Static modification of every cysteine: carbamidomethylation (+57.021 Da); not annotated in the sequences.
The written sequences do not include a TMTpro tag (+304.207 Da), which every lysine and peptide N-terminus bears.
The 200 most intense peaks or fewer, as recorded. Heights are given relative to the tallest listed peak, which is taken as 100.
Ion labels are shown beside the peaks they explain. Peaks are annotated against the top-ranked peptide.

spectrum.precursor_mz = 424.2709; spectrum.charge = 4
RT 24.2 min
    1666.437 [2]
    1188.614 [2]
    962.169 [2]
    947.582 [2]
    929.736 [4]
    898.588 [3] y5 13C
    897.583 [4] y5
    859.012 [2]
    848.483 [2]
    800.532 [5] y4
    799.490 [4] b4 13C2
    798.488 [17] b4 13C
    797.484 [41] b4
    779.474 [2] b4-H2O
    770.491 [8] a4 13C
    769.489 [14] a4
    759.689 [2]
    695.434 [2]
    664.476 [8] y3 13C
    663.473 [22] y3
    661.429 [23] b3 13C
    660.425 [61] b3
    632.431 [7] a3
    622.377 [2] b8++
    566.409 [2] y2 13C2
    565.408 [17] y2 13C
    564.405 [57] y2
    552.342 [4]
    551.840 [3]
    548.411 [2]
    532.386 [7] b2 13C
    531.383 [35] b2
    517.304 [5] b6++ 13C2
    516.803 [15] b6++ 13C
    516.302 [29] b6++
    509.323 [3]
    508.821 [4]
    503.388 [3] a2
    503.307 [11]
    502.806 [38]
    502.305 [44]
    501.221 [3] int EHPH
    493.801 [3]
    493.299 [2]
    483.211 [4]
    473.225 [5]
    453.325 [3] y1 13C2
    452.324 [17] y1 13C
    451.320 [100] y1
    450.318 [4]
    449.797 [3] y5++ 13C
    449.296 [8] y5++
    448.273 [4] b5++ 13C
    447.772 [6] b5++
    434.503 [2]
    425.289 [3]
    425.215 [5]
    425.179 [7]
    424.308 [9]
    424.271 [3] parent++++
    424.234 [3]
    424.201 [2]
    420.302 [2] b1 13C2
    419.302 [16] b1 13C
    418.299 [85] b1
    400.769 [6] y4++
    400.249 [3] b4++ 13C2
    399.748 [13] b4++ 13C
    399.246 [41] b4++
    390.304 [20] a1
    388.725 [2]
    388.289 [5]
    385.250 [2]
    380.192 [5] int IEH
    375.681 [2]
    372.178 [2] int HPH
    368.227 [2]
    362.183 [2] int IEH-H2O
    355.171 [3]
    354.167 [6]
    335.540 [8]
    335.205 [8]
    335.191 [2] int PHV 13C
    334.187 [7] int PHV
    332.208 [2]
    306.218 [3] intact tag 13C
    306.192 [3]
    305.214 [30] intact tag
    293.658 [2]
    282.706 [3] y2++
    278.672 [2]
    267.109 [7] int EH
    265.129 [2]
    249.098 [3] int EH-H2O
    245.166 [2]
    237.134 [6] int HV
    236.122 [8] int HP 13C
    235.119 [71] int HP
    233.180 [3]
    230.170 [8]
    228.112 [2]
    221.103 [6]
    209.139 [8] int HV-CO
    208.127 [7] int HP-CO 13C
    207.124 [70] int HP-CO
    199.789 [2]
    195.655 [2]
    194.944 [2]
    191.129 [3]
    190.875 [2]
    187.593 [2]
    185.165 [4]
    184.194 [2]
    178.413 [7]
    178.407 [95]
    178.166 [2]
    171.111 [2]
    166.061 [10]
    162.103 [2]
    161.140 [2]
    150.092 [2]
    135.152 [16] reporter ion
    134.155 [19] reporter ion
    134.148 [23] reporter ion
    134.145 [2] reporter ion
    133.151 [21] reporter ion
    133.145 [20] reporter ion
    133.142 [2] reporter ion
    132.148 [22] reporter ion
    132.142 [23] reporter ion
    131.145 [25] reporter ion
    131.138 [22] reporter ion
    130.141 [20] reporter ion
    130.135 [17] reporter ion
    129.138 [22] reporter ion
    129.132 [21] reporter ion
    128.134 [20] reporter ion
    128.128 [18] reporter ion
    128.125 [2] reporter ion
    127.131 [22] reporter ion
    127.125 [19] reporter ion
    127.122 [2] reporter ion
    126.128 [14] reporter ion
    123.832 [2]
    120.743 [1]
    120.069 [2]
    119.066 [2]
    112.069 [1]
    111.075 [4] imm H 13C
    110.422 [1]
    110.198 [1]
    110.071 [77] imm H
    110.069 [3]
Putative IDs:
- LIEHPHVLK, 99%
Chemical formula: C67[13C]14H134N16[15N]4O18 | Calculated monoisotopic mass: 1693.0536 Da | Matched intensity: 78% | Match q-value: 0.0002 | Measured neutral mass: 1693.054 Da

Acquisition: Species: Homo sapiens. The sample: strain: HCT116; material: cell lysate; extract: soluble fraction after 48-58 °C heat gradient; multiplexed treatments: water control, O-acetyl-ADP-ribose, ADP-ribose, nicotinamide, NAD, AMP (1 mM each). The proteins were cleaved with trypsin. Recorded with HCD fragmentation (instrument: Orbitrap Fusion Lumos).